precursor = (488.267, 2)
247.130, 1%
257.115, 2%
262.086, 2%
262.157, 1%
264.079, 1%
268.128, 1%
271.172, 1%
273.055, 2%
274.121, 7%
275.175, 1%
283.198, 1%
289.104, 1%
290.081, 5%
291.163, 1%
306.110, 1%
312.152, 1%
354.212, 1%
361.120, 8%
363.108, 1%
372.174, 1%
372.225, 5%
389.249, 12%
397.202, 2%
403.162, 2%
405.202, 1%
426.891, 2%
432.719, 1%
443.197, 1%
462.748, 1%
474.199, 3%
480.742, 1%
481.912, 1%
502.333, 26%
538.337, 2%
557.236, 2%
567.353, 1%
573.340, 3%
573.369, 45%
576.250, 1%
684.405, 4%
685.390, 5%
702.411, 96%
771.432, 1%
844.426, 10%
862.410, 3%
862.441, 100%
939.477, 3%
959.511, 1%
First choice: IC(+57.02)EALTLR (confidence 99%)
Modified residues: carbamidomethylation on C2
Calculated monoisotopic mass: 974.5219 Da
Share of listed intensity explained: 85%
Bonds covered: 5 of 7
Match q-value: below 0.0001
Source protein: Tetratricopeptide TPR_2 repeat protein (Amuc_1240, B2URI0)
Protein's organism: Akkermansia muciniphila
Measured neutral mass: 974.519 Da
Stretches of unproven order: T6-R8
Fragment annotation:
247.130, 1% = unassigned
257.115, 2% = unassigned
262.086, 2% = internal-C(+57.02)E-CO
262.157, 1% = unassigned
264.079, 1% = unassigned
268.128, 1% = unassigned
271.172, 1% = y2-NH3
273.055, 2% = unassigned
274.121, 7% = b2
275.175, 1% = unassigned
283.198, 1% = unassigned
289.104, 1% = unassigned
290.081, 5% = internal-C(+57.02)E
291.163, 1% = unassigned
306.110, 1% = unassigned
312.152, 1% = unassigned
354.212, 1% = unassigned
361.120, 8% = unassigned
363.108, 1% = unassigned
372.174, 1% = unassigned
372.225, 5% = y3-NH3
389.249, 12% = y3
397.202, 2% = unassigned
403.162, 2% = b3
405.202, 1% = unassigned
426.891, 2% = unassigned
432.719, 1% = unassigned
443.197, 1% = unassigned
462.748, 1% = unassigned
474.199, 3% = b4
480.742, 1% = unassigned
481.912, 1% = unassigned
502.333, 26% = y4
538.337, 2% = unassigned
557.236, 2% = unassigned
567.353, 1% = unassigned
573.340, 3% = unassigned
573.369, 45% = y5
576.250, 1% = unassigned
684.405, 4% = y6-H2O
685.390, 5% = y6-NH3
702.411, 96% = y6
771.432, 1% = unassigned
844.426, 10% = y7-H2O
862.410, 3% = unassigned
862.441, 100% = y7
939.477, 3% = unassigned
959.511, 1% = unassigned

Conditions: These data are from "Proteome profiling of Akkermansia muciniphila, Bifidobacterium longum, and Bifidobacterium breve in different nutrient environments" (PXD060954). The specimen is from Akkermansia muciniphila ATCC BAA-835. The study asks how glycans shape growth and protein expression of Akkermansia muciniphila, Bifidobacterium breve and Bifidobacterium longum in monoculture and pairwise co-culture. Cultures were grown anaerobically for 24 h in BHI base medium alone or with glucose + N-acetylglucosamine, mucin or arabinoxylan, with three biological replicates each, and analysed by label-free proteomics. Conditions of this sample: strain: ATCC BAA-835; treatment: monoculture; medium: BHI base medium; material: cell pellet; time: 24 h. Proteolysis was carried out with trypsin. What were the spectra measured on? timsTOF Pro.